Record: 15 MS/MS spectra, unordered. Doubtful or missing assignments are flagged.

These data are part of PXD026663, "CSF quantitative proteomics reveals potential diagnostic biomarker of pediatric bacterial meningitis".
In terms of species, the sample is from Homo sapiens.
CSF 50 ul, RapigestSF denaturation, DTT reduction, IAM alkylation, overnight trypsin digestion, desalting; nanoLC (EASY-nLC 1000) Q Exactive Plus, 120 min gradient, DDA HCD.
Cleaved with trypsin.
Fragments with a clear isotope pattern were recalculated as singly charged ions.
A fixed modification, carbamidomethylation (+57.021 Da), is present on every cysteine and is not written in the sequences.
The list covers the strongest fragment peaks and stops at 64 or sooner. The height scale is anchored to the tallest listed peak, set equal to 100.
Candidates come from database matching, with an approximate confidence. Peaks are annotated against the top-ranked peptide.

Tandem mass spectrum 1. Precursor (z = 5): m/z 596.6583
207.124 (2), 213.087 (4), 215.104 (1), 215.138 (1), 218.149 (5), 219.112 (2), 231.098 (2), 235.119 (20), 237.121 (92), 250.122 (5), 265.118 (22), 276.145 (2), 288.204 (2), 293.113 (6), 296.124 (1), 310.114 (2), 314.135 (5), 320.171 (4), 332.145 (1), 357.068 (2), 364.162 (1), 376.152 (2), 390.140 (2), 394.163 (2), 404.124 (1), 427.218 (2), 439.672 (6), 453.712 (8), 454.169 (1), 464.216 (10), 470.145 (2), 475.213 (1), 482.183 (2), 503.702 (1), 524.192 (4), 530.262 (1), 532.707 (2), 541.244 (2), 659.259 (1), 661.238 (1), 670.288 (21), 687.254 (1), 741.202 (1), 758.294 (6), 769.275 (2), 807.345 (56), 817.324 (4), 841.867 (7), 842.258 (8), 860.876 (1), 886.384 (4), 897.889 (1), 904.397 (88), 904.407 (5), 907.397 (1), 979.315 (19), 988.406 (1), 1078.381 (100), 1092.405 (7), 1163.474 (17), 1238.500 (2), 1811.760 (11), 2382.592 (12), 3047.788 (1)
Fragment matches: 218.149 = y2+ | 807.345 = y7+ | 670.288 = b10++
Peptide: TVCTYWEDFHSCTVTALTDCQEGAK (60%)

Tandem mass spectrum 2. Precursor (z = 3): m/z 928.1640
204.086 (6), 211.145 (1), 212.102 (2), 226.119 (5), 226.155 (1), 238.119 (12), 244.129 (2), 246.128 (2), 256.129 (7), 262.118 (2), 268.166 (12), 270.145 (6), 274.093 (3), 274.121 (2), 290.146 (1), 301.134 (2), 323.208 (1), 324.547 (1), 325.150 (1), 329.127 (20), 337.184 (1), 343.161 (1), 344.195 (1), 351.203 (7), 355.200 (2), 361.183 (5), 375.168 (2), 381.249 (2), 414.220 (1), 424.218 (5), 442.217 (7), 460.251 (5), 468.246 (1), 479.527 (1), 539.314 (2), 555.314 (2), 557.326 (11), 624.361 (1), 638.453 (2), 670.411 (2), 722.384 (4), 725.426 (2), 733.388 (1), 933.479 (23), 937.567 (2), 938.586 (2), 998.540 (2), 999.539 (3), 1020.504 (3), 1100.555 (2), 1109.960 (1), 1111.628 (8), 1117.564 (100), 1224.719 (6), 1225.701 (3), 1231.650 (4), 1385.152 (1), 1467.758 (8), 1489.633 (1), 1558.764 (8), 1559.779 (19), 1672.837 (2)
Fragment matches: 290.146 = y2+ | 361.183 = y3+ | 460.251 = y4+ | 722.384 = y6+ | 933.479 = y8+ | 1020.504 = y9+ | 1117.564 = y10+ | 1558.764 = y14+ | 555.314 = b6+ | 1111.628 = b11+ | 1224.719 = b12+ | 270.145 = b3-H2O+ | 211.145 = internal IP | 212.102 = internal PN | 238.119 = internal SPA-H2O | 244.129 = internal DK | 246.128 = internal CL-CO | 256.129 = internal SPA | 268.166 = internal PAV | 274.121 = internal CL | 329.127 = internal PAC | 343.161 = internal SSPA | 355.200 = internal SPAV | 375.168 = internal PNY | 381.249 = internal PAVI
Peptide: LSSPAVITDKVIPACLPSPNYVVADR (90%)

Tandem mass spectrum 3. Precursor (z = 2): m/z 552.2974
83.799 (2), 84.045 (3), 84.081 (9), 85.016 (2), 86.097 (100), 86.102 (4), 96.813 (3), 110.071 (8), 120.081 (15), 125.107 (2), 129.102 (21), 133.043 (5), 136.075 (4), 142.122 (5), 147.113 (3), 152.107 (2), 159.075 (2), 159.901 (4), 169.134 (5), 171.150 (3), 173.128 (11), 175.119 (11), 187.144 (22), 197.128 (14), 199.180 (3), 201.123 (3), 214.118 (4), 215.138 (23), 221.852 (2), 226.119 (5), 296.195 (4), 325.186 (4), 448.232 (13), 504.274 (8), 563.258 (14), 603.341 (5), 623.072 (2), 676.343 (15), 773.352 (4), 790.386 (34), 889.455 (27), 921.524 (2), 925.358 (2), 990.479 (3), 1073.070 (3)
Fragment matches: 175.119 = y1+ | 448.232 = y3+ | 563.258 = y4+ | 676.343 = y5+ | 790.386 = y6+ | 889.455 = y7+ | 215.138 = b2+ | 773.352 = y6-NH3+ | 197.128 = b2-H2O+ | 296.195 = b3-H2O+ | 187.144 = a2+ | 173.128 = internal TV-CO | 201.123 = internal TV | 214.118 = internal VN | 86.097 = immonium L/I | 133.043 = immonium C(cam)
Peptide: LTVNLDCIR (50%); LTVNLDCLR (50%)
Mass alone cannot separate the I and L versions.

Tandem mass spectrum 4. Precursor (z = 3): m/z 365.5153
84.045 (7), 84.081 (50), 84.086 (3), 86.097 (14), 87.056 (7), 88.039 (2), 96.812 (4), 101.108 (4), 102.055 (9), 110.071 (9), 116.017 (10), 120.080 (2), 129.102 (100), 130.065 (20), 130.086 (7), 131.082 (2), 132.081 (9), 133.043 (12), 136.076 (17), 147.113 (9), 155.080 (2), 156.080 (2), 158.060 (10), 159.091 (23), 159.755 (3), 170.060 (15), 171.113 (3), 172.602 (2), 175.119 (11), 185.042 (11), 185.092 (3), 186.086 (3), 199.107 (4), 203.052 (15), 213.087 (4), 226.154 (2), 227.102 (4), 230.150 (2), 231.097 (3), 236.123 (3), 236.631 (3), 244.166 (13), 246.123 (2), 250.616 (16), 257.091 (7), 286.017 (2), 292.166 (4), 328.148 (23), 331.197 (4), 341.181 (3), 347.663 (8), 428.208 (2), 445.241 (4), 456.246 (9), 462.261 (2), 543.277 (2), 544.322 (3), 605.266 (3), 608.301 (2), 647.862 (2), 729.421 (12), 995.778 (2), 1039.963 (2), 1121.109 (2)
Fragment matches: 147.113 = y1+ | 244.166 = y2+ | 331.197 = y3+ | 445.241 = y4+ | 605.266 = y5+ | 292.166 = b2+ | 129.102 = y1-H2O+ | 130.086 = y1-NH3+ | 226.154 = y2-H2O+ | 236.631 = b4-H2O++ | 101.108 = a1+ | 84.081 = immonium K-NH3 | 87.056 = immonium N | 133.043 = immonium C(cam) | 136.076 = immonium Y
Peptide: KYPTCNSPK (90%)

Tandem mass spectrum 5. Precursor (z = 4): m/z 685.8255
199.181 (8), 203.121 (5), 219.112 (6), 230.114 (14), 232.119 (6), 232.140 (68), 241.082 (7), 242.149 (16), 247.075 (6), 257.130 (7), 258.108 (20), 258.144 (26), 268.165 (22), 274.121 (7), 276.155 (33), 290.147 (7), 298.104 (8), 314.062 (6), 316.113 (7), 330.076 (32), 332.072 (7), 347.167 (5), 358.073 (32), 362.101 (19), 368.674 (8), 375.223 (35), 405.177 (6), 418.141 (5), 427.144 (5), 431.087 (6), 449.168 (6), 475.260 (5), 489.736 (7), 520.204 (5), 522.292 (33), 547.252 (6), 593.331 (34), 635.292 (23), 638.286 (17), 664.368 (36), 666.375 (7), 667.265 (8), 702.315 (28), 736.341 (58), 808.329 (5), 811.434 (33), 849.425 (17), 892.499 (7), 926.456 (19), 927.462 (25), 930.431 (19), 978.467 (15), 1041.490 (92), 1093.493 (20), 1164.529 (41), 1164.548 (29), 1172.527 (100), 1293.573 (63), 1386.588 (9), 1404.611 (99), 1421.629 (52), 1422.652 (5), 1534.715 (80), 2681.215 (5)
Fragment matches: 232.140 = y2+ | 347.167 = y3+ | 475.260 = y4+ | 635.292 = y5+ | 736.341 = y6+ | 368.674 = y6++ | 849.425 = y7+ | 978.467 = y8+ | 489.736 = y8++ | 1164.529 = y10+ | 1293.573 = y11+ | 1421.629 = y12+ | 1534.715 = y13+ | 930.431 = b8+ | 1093.493 = b9+ | 638.286 = y11-H2O++ | 1404.611 = y12-NH3+ | 702.315 = y12-H2O++ | 268.165 = b3-H2O+ | 230.114 = internal QE-CO | 242.149 = internal IQ | 258.108 = internal QE | 274.121 = internal LC | 298.104 = internal EGE-H2O | 316.113 = internal EGE | 418.141 = internal CQE
Peptide: VSVLCQENYLIQEGEEITCKDGR (99%)

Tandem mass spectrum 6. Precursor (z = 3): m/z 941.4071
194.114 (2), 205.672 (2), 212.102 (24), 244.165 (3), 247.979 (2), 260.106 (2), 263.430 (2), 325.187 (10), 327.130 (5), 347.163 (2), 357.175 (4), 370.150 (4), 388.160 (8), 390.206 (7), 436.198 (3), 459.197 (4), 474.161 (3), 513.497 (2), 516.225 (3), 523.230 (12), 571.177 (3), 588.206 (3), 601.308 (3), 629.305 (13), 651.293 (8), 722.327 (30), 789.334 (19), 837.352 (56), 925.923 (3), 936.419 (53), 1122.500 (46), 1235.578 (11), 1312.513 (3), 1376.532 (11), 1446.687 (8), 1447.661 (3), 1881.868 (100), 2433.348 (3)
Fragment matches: 436.198 = y3+ | 523.230 = y4+ | 651.293 = y5+ | 722.327 = y6+ | 837.352 = y7+ | 936.419 = y8+ | 1122.500 = y9+ | 1235.578 = y10+ | 1446.687 = y12+ | 388.160 = b3+ | 459.197 = b4+ | 516.225 = b5+ | 629.305 = b6+ | 789.334 = b7+ | 1376.532 = b12+ | 370.150 = b3-H2O+ | 601.308 = a6+ | 212.102 = internal PN | 325.187 = internal PNL | 327.130 = internal PND | 588.206 = internal PNDM(+15.99)N
Peptide: YSHAGICPNDM(+15.99)NPNLWVDAQSTCR (99%)

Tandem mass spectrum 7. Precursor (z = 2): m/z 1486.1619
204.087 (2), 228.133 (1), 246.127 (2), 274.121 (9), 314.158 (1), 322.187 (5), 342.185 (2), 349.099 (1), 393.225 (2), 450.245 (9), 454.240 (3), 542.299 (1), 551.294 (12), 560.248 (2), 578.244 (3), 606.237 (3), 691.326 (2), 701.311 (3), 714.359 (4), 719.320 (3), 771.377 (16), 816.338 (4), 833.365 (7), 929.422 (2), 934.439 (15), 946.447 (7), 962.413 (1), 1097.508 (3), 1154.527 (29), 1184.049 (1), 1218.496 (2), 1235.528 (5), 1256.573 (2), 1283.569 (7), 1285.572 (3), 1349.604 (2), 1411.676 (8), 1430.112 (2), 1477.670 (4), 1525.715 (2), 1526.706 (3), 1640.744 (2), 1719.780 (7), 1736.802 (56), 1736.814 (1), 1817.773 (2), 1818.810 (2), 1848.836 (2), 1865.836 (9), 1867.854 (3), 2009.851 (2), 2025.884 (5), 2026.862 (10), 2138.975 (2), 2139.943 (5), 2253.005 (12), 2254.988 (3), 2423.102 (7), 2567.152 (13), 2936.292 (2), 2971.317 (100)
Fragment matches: 322.187 = y2+ | 393.225 = y3+ | 450.245 = y4+ | 551.294 = y5+ | 714.359 = y6+ | 771.377 = y7+ | 934.439 = y8+ | 1097.508 = y9+ | 1154.527 = y10+ | 1283.569 = y11+ | 1411.676 = y12+ | 1525.715 = y13+ | 1736.802 = y15+ | 1865.836 = y16+ | 2025.884 = y17+ | 2138.975 = y18+ | 2253.005 = y19+ | 2423.102 = y21+ | 2567.152 = y23+ | 1349.604 = y24++ | 274.121 = b2+ | 606.237 = b6+ | 719.320 = b7+ | 833.365 = b8+ | 946.447 = b9+ | 1235.528 = b11+ | 1719.780 = y15-NH3+ | 1848.836 = y16-NH3+ | 701.311 = b7-H2O+ | 816.338 = b8-NH3+ | 929.422 = b9-NH3+ | 1218.496 = b11-NH3+ | 246.127 = a2+ | 578.244 = a6+ | 691.326 = a7+ | 2971.317 = prec+ | 228.133 = internal LN | 349.099 = internal CMG | 454.240 = internal PNNK | 1526.706 = y13+ 13C
Peptide: LCMGSGLNLCEPNNKEGYYGYTGAFR (99%)

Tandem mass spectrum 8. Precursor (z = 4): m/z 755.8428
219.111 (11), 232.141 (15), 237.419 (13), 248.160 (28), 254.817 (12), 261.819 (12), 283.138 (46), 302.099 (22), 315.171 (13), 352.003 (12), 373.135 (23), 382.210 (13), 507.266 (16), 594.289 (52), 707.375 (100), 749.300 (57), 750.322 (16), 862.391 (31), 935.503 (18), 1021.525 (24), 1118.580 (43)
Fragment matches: 248.160 = y2+ | 507.266 = y4+ | 594.289 = y5+ | 707.375 = y6+ | 1021.525 = y10+ | 1118.580 = y11+ | 749.300 = b13-H2O++ | 283.138 = internal PGQ | 382.210 = internal PGQV
Peptide: GM(+15.99)VCQEHSCKPGQVCQPSGGILSCVTK (55%)

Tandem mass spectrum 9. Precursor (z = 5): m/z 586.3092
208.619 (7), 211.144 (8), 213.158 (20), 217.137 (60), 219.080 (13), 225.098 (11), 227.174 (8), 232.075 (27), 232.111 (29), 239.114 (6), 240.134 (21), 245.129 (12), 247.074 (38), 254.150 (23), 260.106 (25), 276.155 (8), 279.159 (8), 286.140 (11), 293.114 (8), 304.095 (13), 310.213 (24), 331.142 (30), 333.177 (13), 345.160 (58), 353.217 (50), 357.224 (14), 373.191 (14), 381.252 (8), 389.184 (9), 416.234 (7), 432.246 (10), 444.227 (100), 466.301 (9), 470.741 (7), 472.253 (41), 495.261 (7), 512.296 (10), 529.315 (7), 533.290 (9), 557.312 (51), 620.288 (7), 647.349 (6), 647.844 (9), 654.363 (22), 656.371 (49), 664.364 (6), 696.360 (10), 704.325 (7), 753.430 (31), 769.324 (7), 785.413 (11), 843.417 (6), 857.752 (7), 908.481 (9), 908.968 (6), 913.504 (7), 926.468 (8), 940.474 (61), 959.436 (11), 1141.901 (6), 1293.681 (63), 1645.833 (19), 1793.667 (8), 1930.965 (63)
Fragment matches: 276.155 = y2+ | 333.177 = y3+ | 432.246 = y4+ | 533.290 = y5+ | 696.360 = y6+ | 843.417 = y7+ | 940.474 = y8+ | 470.741 = y8++ | 1293.681 = y11+ | 647.349 = y11++ | 1645.833 = y14+ | 908.481 = y16++ | 1930.965 = y17+ | 345.160 = b3+ | 444.227 = b4+ | 557.312 = b5+ | 654.363 = b6+ | 753.430 = b7+ | 416.234 = a4+ | 529.315 = a5+ | 211.144 = internal LP | 213.158 = internal VL | 217.137 = internal LM-CO | 219.080 = internal MD-CO | 225.098 = internal SH | 232.075 = internal AC | 232.111 = internal CV-CO | 245.129 = internal LM | 247.074 = internal MD | 260.106 = internal CV | 286.140 = internal DGI | 304.095 = internal MDG | 310.213 = internal VLP | 331.142 = internal ACV | 373.191 = internal CVL
Peptide: IACVLPVLMDGIQSHPQKPFYTVGEK (99%)

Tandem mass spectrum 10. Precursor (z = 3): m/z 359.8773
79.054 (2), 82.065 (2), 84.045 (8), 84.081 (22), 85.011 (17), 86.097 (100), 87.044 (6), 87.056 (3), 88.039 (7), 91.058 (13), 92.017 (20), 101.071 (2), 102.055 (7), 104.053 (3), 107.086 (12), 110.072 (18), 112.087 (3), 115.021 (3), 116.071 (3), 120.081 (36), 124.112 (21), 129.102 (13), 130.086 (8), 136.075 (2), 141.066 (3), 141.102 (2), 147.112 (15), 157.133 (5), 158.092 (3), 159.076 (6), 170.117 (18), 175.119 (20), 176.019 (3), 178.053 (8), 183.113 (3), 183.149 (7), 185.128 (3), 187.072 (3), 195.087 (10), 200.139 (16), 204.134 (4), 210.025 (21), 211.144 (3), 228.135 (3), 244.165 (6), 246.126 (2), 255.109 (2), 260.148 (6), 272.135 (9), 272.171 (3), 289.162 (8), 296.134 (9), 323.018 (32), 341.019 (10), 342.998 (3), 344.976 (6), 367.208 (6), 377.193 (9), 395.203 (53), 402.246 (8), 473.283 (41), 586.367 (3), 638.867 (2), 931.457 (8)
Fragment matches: 175.119 = y1+ | 289.162 = y2+ | 402.246 = y3+ | 473.283 = y4+ | 586.367 = y5+ | 195.087 = b2+ | 296.134 = b3+ | 395.203 = b4+ | 158.092 = y1-NH3+ | 272.135 = y2-NH3+ | 377.193 = b4-H2O+ | 367.208 = a4+ | 141.066 = internal GT-H2O | 157.133 = internal IA-CO | 159.076 = internal GT | 183.149 = internal PI-CO | 185.128 = internal IA | 200.139 = internal IN-CO | 211.144 = internal PI | 228.135 = internal IN | 86.097 = immonium L/I | 87.056 = immonium N | 110.072 = immonium H | 112.087 = immonium R-NH3
Peptide: HGTVPIAINR (99%)

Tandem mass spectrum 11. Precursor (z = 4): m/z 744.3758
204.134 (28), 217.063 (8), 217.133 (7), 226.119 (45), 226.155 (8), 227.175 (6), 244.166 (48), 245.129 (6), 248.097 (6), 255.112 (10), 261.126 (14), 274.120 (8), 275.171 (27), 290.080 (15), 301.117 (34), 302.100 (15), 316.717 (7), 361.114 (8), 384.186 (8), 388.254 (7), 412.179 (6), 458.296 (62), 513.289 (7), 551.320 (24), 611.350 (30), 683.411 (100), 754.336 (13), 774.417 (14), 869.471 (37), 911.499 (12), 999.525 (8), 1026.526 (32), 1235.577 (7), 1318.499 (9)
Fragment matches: 458.296 = y4+ | 683.411 = y6+ | 869.471 = y8+ | 226.155 = b2+ | 611.350 = b6+ | 774.417 = b7+ | 361.114 = internal CEA | 384.186 = internal PQSA | 412.179 = internal GEPQ
Peptide: KPQSAVYSTGSNGILLCEAEGEPQPTIK (60%)

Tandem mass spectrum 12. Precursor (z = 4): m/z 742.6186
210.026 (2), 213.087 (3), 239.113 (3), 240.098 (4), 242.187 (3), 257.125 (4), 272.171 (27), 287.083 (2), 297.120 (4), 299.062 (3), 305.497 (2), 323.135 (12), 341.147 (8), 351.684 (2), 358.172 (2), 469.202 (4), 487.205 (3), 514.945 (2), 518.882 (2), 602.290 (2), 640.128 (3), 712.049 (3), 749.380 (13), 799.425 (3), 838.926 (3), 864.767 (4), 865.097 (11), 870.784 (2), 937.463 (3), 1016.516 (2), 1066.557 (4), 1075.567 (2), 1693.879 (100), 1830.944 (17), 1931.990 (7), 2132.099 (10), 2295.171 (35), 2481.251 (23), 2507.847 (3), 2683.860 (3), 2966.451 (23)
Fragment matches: 749.380 = y14++ | 1693.879 = y16+ | 1830.944 = y17+ | 1931.990 = y18+ | 2132.099 = y20+ | 1066.557 = y20++ | 2295.171 = y21+ | 2481.251 = y22+ | 838.926 = y16-NH3++ | 213.087 = b2-H2O+ | 341.147 = b3-H2O+ | 469.202 = b4-H2O+ | 239.113 = internal TH | 257.125 = internal QQ | 358.172 = internal TQQ
Peptide: ETQQWYTVTHPVPTPRPGACITNSAR (90%)

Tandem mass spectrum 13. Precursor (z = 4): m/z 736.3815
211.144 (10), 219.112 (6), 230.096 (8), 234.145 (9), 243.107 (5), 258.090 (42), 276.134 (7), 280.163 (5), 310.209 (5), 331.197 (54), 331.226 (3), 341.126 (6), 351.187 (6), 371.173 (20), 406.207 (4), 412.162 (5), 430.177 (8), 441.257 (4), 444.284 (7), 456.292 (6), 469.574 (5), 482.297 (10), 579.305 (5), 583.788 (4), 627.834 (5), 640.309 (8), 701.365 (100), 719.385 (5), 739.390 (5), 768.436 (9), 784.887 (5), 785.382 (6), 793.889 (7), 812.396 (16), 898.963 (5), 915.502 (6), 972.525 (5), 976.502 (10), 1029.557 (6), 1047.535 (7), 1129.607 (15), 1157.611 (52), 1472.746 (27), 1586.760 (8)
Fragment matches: 234.145 = y2+ | 331.197 = y3+ | 444.284 = y4+ | 701.365 = y6+ | 351.187 = y6++ | 976.502 = y8+ | 1047.535 = y9+ | 456.292 = b4+ | 768.436 = b7+ | 915.502 = b8+ | 972.525 = b9+ | 1029.557 = b10+ | 1157.611 = b11+ | 579.305 = b11++ | 627.834 = b12++ | 1586.760 = b15+ | 793.889 = b15++ | 898.963 = b17++ | 812.396 = y7-NH3+ | 406.207 = y7-H2O++ | 784.887 = b15-H2O++ | 785.382 = b15-NH3++ | 1129.607 = a11+ | 211.144 = internal PL | 219.112 = internal AF | 230.096 = internal PC-CO | 243.107 = internal GGQ | 258.090 = internal PC | 276.134 = internal QF | 371.173 = internal PCI | 430.177 = internal PCTA | 640.309 = internal PCTAPL
Peptide: SVLRPSQFGGQPCTAPLVAFQPCIPSK (99%)

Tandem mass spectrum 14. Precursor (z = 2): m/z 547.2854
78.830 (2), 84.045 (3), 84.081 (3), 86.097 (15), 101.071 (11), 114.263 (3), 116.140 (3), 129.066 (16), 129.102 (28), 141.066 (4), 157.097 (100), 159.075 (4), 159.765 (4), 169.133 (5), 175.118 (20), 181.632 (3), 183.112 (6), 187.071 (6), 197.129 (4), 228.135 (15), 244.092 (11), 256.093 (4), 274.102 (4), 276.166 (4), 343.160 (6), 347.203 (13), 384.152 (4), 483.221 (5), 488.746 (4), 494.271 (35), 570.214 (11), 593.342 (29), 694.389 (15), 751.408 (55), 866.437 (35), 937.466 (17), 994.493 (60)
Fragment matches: 175.118 = y1+ | 276.166 = y2+ | 347.203 = y3+ | 494.271 = y4+ | 593.342 = y5+ | 694.389 = y6+ | 751.408 = y7+ | 866.437 = y8+ | 937.466 = y9+ | 994.493 = y10+ | 157.097 = b2+ | 228.135 = b3+ | 343.160 = b4+ | 488.746 = y10-H2O++ | 483.221 = b6-H2O+ | 129.102 = a2+ | 101.071 = internal GA-CO | 129.066 = internal GA | 141.066 = internal GT-H2O | 159.075 = internal GT | 187.071 = internal AD | 244.092 = internal GAD | 256.093 = internal DGT-H2O | 274.102 = internal DGT
Peptide: VGADGTVFATR (99%)

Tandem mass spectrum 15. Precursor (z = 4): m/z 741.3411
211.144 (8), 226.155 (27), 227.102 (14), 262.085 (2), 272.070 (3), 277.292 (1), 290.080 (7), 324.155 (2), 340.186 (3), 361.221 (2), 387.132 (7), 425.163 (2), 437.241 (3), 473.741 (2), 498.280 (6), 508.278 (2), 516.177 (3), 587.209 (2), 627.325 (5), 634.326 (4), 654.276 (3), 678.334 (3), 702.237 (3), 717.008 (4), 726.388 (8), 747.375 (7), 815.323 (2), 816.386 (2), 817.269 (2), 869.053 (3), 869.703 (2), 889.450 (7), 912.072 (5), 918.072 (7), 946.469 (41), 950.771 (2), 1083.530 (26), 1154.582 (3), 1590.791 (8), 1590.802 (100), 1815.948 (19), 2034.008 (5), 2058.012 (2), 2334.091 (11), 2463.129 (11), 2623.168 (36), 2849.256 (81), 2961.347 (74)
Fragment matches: 361.221 = y3+ | 498.280 = y4+ | 627.325 = y5+ | 726.388 = y6+ | 889.450 = y7+ | 946.469 = y8+ | 473.741 = y8++ | 1083.530 = y9+ | 634.326 = y11++ | 747.375 = y13++ | 1590.802 = y14+ | 1815.948 = y16+ | 678.334 = y18+++ | 2334.091 = y21+ | 2463.129 = y22+ | 2623.168 = y23+ | 918.072 = y24+++ | 2849.256 = y25+ | 211.144 = b2+ | 340.186 = b3+ | 815.323 = b7+ | 226.155 = internal PK | 227.102 = internal PE | 262.085 = internal EC-CO | 272.070 = internal EC-H2O | 290.080 = internal EC | 324.155 = internal PPE | 387.132 = internal PEC | 437.241 = internal PPEI | 508.278 = internal PPEIA | 516.177 = internal PECE | 587.209 = internal PECEA | 702.237 = internal PECEAD
Peptide: LPECEADDGCPKPPEIAHGYVEHSVR (99%)